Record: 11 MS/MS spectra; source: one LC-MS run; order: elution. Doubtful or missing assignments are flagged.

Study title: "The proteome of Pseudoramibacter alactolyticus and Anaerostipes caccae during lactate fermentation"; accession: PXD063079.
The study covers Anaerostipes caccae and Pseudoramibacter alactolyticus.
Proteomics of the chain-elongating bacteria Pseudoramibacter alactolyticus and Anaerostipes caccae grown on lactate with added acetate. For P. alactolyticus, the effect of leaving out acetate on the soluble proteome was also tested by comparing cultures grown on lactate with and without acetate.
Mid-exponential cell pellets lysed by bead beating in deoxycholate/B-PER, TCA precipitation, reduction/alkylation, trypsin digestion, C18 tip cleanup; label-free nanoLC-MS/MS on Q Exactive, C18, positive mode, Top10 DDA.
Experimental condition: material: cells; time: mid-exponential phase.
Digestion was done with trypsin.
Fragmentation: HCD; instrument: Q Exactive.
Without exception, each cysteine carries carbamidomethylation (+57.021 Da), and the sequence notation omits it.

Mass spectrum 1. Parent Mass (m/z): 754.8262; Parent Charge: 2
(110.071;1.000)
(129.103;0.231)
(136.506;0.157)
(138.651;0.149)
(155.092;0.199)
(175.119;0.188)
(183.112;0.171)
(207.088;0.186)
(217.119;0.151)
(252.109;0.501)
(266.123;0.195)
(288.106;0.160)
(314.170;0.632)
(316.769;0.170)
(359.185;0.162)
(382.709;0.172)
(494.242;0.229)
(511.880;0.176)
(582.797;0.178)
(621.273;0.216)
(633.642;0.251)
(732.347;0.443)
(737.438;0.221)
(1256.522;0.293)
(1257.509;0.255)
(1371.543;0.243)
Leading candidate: HNYAYHTEAMDR with an M+1 precursor 60%
Peak assignments:
m/z 175.119: y1 +R
m/z 621.273: y5
m/z 1256.522: y10
m/z 252.109: b2 +HN
m/z 110.071: imm(H)

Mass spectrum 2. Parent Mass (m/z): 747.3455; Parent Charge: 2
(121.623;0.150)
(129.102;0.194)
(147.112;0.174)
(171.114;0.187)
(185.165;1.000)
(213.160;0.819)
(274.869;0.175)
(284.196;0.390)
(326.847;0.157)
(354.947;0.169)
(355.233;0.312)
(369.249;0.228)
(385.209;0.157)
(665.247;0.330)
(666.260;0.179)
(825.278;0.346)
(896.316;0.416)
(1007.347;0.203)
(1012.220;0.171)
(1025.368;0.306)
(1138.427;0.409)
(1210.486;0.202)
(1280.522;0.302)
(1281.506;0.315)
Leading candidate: LVAALEACGCDEGK with an M+1 precursor 99%
Molecular formula: C60H101N17O23S2 | Backbone bonds with an ion: 8 of 13 | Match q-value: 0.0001 | Stretches of unproven order: L1-V2, G9-G13
Peak assignments:
m/z 147.112: y1 +K
m/z 665.247: y6
m/z 825.278: y7 +C
m/z 896.316: y8 +A
m/z 1025.368: y9 +E
m/z 1280.522: y12 +AAL
m/z 213.160: b2 +LV
m/z 284.196: b3 +A
m/z 355.233: b4 +A
m/z 129.102: y1-H2O
m/z 1007.347: y9-H2O
m/z 185.165: a2
m/z 171.114: int(VA)
m/z 385.209: int(AALE)

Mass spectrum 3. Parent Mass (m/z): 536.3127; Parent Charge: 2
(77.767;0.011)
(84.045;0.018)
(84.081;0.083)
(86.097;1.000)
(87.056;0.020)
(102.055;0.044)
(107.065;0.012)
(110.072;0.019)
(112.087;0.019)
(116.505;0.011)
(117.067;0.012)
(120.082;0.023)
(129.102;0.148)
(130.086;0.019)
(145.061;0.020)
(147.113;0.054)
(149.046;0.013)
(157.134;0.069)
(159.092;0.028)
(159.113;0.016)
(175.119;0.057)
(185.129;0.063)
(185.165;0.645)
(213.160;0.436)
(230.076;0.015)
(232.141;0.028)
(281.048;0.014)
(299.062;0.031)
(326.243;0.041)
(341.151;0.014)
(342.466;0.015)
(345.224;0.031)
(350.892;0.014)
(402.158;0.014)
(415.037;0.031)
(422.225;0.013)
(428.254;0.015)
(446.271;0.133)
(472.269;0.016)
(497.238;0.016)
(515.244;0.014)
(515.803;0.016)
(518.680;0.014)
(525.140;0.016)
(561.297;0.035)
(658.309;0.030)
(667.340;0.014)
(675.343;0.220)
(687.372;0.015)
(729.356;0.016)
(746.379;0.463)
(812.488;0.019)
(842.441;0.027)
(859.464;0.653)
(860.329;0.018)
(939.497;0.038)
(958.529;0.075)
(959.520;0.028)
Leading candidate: IVIANN(deam)TIGR 98%
Molecular formula: C46H82N14O15 | Backbone bonds with an ion: 9 of 9 | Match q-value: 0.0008 | Stretches of unproven order: none
Peak assignments:
m/z 175.119: y1 +R
m/z 232.141: y2 +G
m/z 345.224: y3 +I
m/z 446.271: y4 +T
m/z 561.297: y5 +N(deam)
m/z 675.343: y6 +N
m/z 746.379: y7 +A
m/z 859.464: y8 +I
m/z 958.529: y9 +V
m/z 213.160: b2 +IV
m/z 326.243: b3 +I
m/z 428.254: y4-H2O
m/z 658.309: y6-NH3
m/z 729.356: y7-NH3
m/z 842.441: y8-NH3
m/z 185.165: a2
m/z 157.134: int(IA-CO)
m/z 185.129: int(IA)
m/z 230.076: int(NN(deam))
m/z 86.097: imm(L/I)
m/z 87.056: imm(N)
m/z 112.087: imm(R-NH3)

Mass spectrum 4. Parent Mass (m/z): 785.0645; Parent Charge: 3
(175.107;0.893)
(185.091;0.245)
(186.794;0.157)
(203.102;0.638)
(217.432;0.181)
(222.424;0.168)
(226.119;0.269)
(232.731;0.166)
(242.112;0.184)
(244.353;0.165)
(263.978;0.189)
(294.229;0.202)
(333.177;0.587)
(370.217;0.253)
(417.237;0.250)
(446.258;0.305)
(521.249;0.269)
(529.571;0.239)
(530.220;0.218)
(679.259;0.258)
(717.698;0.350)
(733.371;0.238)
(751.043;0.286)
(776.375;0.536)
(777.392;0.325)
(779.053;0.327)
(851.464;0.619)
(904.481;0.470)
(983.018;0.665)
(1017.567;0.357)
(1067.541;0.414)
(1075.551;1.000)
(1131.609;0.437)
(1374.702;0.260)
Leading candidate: TTGEDFTNKNLNLKDNTIGEK with an M+1 precursor 90%
Molecular formula: C99H162N28O38 | Backbone bonds with an ion: 9 of 20 | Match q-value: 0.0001 | Stretches of unproven order: G3-F6, T7-L11, D15-T17, G19-K21
Peak assignments:
m/z 333.177: y3 +GEK
m/z 446.258: y4 +I
m/z 776.375: y7 +DNT
m/z 904.481: y8 +K
m/z 1017.567: y9 +L
m/z 1131.609: y10 +N
m/z 851.464: y15 2+
m/z 1075.551: y19 2+
m/z 751.043: y20 3+ +T
m/z 203.102: b2 +TT
m/z 185.091: b2-H2O
m/z 242.112: b3-H2O
m/z 175.107: a2
m/z 779.053: parent-NH3 3+

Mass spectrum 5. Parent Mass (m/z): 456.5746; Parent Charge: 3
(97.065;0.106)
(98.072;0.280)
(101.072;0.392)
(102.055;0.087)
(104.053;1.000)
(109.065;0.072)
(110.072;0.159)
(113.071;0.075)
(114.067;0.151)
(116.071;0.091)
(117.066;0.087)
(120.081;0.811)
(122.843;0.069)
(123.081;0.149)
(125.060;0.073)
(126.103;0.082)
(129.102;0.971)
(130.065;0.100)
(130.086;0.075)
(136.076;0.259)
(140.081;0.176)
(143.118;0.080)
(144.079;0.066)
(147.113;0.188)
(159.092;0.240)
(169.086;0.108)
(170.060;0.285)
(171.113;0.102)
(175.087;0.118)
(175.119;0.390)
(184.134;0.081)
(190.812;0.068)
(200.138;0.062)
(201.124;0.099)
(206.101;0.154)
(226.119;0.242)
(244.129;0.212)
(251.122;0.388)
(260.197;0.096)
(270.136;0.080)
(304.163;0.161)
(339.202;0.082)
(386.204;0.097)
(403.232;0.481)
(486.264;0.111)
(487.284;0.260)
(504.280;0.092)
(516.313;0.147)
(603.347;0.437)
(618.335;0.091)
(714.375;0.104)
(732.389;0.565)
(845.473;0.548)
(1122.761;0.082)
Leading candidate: MFDKLESLVER with an M+1 precursor 99%
Molecular formula: C60H99N15O19S | Backbone bonds with an ion: 9 of 10 | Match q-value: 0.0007 | Stretches of unproven order: F2-D3
Peak assignments:
m/z 175.119: y1 +R
m/z 304.163: y2 +E
m/z 403.232: y3 +V
m/z 516.313: y4 +L
m/z 603.347: y5 +S
m/z 732.389: y6 +E
m/z 845.473: y7 +L
m/z 487.284: y8 2+ +K
m/z 618.335: y10 2+ +FD
m/z 386.204: y3-NH3
m/z 714.375: y6-H2O
m/z 251.122: a2
m/z 201.124: int(SL)
m/z 244.129: int(DK)
m/z 504.280: int(FDKL)
m/z 102.055: imm(E)
m/z 104.053: imm(M)
m/z 120.081: imm(F)

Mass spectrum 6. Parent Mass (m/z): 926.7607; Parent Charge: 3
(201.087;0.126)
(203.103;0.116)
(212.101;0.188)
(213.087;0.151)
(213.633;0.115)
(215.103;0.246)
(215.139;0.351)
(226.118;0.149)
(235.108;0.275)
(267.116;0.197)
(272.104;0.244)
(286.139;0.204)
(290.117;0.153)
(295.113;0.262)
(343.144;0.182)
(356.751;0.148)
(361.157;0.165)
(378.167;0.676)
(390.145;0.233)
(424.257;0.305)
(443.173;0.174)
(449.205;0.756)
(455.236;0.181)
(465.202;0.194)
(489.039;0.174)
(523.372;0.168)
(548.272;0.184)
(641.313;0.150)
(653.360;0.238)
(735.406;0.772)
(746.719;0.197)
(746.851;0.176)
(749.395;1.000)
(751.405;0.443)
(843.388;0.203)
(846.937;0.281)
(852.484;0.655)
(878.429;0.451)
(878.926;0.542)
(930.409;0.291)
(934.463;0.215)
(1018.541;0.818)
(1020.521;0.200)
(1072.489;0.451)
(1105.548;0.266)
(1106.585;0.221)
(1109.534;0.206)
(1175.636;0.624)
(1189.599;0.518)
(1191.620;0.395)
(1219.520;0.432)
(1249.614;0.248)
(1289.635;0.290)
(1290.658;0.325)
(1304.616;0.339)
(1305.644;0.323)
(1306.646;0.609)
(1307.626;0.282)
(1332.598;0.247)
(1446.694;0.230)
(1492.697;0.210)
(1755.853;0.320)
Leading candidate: GMTAAEATCQPGGVIIM(ox)AASCIDGHGGK with an M+2 precursor 90%
Molecular formula: C112H186N34O40S4 | Backbone bonds with an ion: 8 of 27 | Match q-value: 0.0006 | Stretches of unproven order: G1-T3, A5-Q10, P11-I15, S20-D23, G24-K28
Peak assignments:
m/z 455.236: y5
m/z 930.409: y9
m/z 1072.489: y11 +AA
m/z 1219.520: y12 +M(ox)
m/z 1332.598: y13 +I
m/z 1755.853: y18
m/z 878.429: y18 2+
m/z 290.117: b3 +GMT
m/z 361.157: b4 +A
m/z 272.104: b3-H2O
m/z 343.144: b4-H2O
m/z 878.926: y18 2+ isotope

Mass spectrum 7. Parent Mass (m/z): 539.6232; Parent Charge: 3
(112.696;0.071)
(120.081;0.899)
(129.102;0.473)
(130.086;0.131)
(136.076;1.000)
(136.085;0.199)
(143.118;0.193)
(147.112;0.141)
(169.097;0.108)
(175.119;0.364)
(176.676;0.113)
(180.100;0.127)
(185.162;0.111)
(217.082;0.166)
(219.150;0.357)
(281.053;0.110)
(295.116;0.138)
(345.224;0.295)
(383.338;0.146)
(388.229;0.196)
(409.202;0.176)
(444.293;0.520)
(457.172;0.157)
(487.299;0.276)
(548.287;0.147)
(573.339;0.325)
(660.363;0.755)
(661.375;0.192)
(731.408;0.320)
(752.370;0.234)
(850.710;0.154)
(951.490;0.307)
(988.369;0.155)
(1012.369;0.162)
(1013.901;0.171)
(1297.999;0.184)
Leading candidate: VFFGTLGYASEVAVR with an M+1 precursor 99%
Molecular formula: C76H114N18O21 | Backbone bonds with an ion: 7 of 14 | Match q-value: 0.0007 | Stretches of unproven order: V1-L6, G7-Y8, A13-V14
Peak assignments:
m/z 175.119: y1 +R
m/z 345.224: y3 +AV
m/z 444.293: y4 +V
m/z 573.339: y5 +E
m/z 660.363: y6 +S
m/z 731.408: y7 +A
m/z 951.490: y9 +GY
m/z 219.150: a2
m/z 217.082: int(SE)
m/z 120.081: imm(F)
m/z 136.076: imm(Y)

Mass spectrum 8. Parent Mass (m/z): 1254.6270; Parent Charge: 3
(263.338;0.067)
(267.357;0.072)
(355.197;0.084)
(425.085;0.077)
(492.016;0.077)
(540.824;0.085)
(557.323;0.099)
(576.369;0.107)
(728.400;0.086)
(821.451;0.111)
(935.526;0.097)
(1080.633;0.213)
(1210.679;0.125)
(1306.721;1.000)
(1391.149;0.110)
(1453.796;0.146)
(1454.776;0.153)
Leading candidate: ITATGDTICDEKSPVILESM(ox)EFPEPVIDVAIEPK with an M+2 precursor 50%; alternatively ITATGDTICDEKSP(ox)VILESMEFPEPVIDVAIEPK with an M+2 precursor 10%
Peak assignments (top candidate):
m/z 557.323: y5
m/z 1080.633: y10
m/z 540.824: y10 2+
m/z 1306.721: y12 +PE
m/z 1453.796: y13 +F
m/z 355.197: y3-H2O

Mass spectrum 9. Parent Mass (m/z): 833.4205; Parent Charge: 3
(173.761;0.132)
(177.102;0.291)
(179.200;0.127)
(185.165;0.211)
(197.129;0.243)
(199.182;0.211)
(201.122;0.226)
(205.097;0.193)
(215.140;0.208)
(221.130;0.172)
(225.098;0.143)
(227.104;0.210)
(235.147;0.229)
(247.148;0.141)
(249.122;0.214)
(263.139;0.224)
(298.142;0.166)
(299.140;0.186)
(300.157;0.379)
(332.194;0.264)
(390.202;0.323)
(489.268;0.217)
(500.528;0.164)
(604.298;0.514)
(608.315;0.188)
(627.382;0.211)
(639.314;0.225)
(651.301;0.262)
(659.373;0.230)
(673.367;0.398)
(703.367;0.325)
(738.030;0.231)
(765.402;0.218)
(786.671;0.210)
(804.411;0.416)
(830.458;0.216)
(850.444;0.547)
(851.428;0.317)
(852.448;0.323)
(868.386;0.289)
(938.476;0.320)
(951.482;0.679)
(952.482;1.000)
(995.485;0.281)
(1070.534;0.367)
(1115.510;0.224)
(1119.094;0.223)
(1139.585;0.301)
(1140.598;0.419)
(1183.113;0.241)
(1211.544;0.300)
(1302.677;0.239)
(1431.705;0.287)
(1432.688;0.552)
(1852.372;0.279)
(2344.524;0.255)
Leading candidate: GFIADLLHNTGYEITFVDVNEK with an M+3 precursor 75%; alternatively GFIADLLHN(deam)TGYEITFVDVNEK with an M+2 precursor 15%
Peak assignments (top candidate):
m/z 390.202: y3 +NEK
m/z 489.268: y4 +V
m/z 604.298: y5 +D
m/z 703.367: y6 +V
m/z 850.444: y7 +F
m/z 951.482: y8 +T
m/z 205.097: b2 +GF
m/z 1139.585: b11
m/z 1302.677: b12 +Y
m/z 1431.705: b13 +E
m/z 995.485: b18-NH3 2+
m/z 177.102: a2
m/z 300.157: int(IAD)
m/z 952.482: y8 isotope
m/z 1140.598: b11 isotope

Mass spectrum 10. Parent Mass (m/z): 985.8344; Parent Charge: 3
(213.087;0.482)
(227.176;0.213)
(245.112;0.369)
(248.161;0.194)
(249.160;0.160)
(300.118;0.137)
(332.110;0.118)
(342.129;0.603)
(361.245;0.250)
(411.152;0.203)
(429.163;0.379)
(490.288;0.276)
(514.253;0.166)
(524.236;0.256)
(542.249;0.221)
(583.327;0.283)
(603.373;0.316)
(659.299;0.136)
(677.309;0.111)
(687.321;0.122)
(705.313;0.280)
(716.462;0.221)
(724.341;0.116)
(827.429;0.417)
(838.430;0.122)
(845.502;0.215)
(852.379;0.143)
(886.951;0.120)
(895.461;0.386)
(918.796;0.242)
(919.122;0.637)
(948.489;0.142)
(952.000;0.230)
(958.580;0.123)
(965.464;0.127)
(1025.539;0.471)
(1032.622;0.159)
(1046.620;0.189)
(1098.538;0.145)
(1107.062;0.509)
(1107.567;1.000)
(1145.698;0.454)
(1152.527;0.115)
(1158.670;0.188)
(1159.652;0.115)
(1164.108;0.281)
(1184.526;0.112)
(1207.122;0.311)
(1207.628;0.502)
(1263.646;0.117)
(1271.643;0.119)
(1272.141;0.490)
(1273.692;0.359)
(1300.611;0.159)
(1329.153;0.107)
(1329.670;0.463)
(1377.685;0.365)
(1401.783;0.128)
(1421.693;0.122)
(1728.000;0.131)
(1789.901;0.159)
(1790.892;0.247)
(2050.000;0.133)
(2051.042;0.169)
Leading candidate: ISPDESLYFINCNKDEALELLELTK with an M+1 precursor 99%
Molecular formula: C131H208N30O45S | Backbone bonds with an ion: 19 of 24 | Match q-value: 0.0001 | Stretches of unproven order: I1-S2, S6-L7, C12-N13, E16-A17, T24-K25
Peak assignments:
m/z 248.161: y2 +TK
m/z 361.245: y3 +L
m/z 490.288: y4 +E
m/z 603.373: y5 +L
m/z 716.462: y6 +L
m/z 845.502: y7 +E
m/z 958.580: y8 +L
m/z 1158.670: y10 +EA
m/z 1273.692: y11 +D
m/z 1401.783: y12 +K
m/z 838.430: y14 2+ +CN
m/z 1789.901: y15 +N
m/z 895.461: y15 2+
m/z 952.000: y16 2+ +I
m/z 1025.539: y17 2+ +F
m/z 1107.062: y18 2+ +Y
m/z 1207.122: y20 2+ +SL
m/z 1271.643: y21 2+ +E
m/z 1329.153: y22 2+ +D
m/z 1377.685: y23 2+ +P
m/z 918.796: y23 3+
m/z 542.249: b5
m/z 886.951: y15-NH3 2+
m/z 1098.538: y18-NH3 2+
m/z 524.236: b5-H2O
m/z 514.253: a5
m/z 300.118: int(SPD)
m/z 332.110: int(DES)
m/z 342.129: int(PDE)
m/z 429.163: int(SPDE)
m/z 705.313: int(PDESLY)
m/z 1107.567: y18 2+ isotope
m/z 1207.628: y20 2+ isotope
m/z 1272.141: y21 2+ isotope
m/z 1790.892: y15 isotope

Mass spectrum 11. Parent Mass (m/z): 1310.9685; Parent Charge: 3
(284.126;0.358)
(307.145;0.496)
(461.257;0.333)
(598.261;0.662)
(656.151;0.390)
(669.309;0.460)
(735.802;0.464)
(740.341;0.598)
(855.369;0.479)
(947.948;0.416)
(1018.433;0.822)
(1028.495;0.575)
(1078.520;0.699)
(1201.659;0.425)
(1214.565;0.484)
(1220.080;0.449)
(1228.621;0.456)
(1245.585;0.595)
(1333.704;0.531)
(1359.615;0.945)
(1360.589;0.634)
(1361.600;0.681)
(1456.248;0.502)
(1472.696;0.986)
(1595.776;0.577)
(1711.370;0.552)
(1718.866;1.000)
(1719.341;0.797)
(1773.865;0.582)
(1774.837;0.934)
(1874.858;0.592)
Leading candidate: SFEEPADPLKAALEHEQYVTSLINNIYDAAYQCK with an M+3 precursor 80%
Peak assignments:
m/z 307.145: y2 +CK
m/z 598.261: y4 +YQ
m/z 669.309: y5 +A
m/z 740.341: y6 +A
m/z 855.369: y7 +D
m/z 1018.433: y8 +Y
m/z 1245.585: y10 +NI
m/z 1359.615: y11 +N
m/z 1472.696: y12 +I
m/z 1773.865: y15 +TSL
m/z 1028.495: b18 2+
m/z 1228.621: b22 2+
m/z 1874.858: b17-H2O
m/z 1220.080: b22-NH3 2+
m/z 284.126: int(PAD)